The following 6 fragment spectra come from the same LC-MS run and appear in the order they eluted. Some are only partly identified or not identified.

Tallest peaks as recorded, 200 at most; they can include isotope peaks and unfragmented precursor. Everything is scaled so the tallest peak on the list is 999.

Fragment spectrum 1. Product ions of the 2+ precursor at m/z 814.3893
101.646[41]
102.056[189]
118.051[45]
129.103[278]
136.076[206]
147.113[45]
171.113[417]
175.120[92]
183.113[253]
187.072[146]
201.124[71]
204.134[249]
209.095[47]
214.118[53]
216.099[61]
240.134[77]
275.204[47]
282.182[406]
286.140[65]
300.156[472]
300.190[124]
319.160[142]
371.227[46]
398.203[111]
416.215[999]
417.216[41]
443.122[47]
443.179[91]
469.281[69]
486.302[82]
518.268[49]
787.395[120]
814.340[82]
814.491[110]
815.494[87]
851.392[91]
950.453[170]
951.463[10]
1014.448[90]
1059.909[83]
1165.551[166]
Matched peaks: none made
Possible identities: unassigned
Measured neutral mass: 1626.764 Da

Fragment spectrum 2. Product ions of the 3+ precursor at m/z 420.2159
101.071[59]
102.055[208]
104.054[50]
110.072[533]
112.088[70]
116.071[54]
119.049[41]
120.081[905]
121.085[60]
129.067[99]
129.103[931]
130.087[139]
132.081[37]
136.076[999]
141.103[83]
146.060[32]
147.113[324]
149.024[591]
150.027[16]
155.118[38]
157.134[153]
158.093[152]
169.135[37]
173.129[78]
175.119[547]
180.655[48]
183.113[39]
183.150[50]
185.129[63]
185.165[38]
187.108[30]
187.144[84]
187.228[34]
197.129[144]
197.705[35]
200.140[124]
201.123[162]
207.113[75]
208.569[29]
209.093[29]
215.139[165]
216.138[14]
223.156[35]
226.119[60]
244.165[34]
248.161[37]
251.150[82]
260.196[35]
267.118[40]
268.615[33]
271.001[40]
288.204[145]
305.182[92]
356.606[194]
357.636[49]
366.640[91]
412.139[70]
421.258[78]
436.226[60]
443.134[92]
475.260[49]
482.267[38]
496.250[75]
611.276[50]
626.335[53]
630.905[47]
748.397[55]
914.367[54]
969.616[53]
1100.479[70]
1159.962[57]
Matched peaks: none made
Possible identities: no confident match
Measured neutral mass: 1257.626 Da

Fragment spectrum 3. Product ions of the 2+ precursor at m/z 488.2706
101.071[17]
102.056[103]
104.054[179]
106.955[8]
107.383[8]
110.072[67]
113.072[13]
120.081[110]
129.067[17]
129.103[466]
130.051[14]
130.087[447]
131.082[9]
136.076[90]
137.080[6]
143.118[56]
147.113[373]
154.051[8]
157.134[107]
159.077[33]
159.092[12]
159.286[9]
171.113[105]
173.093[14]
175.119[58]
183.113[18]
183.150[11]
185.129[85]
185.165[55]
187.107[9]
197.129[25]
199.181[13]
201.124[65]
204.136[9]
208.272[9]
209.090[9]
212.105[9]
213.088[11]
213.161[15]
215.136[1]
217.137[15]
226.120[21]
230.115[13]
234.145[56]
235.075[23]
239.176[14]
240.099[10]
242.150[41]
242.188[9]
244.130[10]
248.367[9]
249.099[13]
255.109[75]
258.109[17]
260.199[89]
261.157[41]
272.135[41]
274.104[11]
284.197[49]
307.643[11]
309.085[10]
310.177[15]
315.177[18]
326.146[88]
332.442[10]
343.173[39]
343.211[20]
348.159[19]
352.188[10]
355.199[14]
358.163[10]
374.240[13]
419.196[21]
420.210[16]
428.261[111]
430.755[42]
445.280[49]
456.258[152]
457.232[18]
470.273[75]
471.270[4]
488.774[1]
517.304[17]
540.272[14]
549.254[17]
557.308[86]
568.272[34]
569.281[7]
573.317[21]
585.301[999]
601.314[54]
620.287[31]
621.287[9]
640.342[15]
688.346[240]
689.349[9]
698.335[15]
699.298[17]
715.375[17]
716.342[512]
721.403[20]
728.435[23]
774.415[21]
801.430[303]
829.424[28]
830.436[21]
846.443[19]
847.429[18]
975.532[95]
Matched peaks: immonium E = 102.056, immonium M = 104.054, y1-H2O = 129.103, y1-NH3 = 130.087, y1 = 147.113, internal AI-CO = 157.134, internal AI = 185.129, y2-H2O = 242.188, b2-NH3 = 255.109, y2 = 260.199, b2 = 272.135, a3 = 315.177, b3-NH3 = 326.146, b3 = 343.173, a4 = 428.261, y7^2+ = 430.755, b4 = 456.258, internal RAIE = 470.273, a5 = 557.308, b5-NH3 = 568.272, b5-NH3 isotope = 569.281, b5 = 585.301, a6 = 688.346, a6 isotope = 689.349, b6-H2O = 698.335, b6 = 716.342, a7 = 801.430, b7 = 829.424, precursor = 975.532
Possible identities:
1. DRAIEMLK 95%
Calculated monoisotopic mass: 974.5219 Da; Share of listed intensity explained: 72%; Measured neutral mass: 974.527 Da
Likely interfering peptide: AGILAEADSK, 2+, precursor 487.76. Ions: b2 = 129.067, y2 = 234.145, b3 = 242.150, y4 = 420.210, y5 = 549.254, y6 = 620.287

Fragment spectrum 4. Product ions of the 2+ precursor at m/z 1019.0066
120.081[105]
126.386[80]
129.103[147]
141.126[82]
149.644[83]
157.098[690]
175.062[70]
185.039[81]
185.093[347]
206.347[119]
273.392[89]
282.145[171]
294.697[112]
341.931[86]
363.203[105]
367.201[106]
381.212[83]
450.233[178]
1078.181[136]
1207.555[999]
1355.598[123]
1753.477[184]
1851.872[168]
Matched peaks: none made
Possible identities: unknown
Measured neutral mass: 2035.999 Da

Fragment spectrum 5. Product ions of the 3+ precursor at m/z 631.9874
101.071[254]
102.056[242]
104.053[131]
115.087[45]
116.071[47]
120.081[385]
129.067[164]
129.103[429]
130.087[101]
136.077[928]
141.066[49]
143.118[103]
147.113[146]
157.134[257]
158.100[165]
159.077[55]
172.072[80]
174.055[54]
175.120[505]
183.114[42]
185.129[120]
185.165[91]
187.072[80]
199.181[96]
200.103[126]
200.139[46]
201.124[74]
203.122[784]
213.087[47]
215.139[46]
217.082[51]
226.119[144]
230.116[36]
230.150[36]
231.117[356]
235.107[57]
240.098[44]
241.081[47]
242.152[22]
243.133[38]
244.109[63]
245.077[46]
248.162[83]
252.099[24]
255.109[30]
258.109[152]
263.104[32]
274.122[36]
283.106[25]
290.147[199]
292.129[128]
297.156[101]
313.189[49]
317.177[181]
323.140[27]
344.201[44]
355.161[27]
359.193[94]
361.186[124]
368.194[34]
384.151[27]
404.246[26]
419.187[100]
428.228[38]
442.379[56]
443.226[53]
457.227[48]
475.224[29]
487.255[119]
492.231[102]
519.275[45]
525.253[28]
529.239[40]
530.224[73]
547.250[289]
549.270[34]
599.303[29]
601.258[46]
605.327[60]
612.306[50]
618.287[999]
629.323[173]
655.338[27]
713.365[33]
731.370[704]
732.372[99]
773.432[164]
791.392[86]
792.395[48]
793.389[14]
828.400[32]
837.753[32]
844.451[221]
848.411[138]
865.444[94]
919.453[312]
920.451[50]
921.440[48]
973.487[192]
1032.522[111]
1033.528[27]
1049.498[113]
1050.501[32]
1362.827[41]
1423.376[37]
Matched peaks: none made
Possible identities: unknown
Measured neutral mass: 1892.940 Da

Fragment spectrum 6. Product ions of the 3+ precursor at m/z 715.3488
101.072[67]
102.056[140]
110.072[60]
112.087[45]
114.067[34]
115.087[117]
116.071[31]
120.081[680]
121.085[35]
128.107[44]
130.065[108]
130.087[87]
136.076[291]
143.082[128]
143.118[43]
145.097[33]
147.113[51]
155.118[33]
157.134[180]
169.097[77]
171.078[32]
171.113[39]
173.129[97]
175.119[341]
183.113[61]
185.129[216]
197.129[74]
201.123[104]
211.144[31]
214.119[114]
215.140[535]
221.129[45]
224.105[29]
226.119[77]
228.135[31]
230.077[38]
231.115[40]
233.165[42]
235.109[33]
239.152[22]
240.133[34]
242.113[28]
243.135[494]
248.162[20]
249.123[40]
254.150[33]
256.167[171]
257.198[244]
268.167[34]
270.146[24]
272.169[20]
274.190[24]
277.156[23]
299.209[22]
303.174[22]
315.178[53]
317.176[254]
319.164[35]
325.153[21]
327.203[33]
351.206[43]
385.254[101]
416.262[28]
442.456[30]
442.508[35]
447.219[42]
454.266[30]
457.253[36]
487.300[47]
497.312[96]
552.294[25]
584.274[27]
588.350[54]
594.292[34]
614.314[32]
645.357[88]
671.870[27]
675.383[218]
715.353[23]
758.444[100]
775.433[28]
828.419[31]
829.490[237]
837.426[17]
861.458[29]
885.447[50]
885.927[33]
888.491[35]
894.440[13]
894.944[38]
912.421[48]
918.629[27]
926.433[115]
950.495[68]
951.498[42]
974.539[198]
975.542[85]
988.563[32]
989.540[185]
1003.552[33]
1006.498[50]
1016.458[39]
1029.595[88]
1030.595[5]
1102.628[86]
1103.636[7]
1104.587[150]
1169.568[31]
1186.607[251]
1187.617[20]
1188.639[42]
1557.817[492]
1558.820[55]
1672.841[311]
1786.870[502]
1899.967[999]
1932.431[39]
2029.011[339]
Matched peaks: none made
Possible identities: no reliable match
Measured neutral mass: 2143.025 Da
Some peaks fit a peptide that may have been co-isolated: IELNDTNRPDLWSTAGLAR, 3+, precursor 714.70. Ions: y1 = 175.119, b2 = 243.135, y4 = 416.262, y5 = 487.300, y6 = 588.350, y7 = 675.383, y8 = 861.458, y9 = 974.539, y14 = 1557.817, y15 = 1672.841, y17 = 1899.967, y18 = 2029.011

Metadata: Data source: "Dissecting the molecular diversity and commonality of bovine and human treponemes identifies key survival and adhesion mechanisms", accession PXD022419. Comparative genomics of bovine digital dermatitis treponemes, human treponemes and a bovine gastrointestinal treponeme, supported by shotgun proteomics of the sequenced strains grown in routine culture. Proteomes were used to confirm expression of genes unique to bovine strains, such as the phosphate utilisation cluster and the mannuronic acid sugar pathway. Sample details: organism: Treponema sp. T19; material: cell pellet. Peptides were produced with trypsin as the protease. Measured on Q Exactive.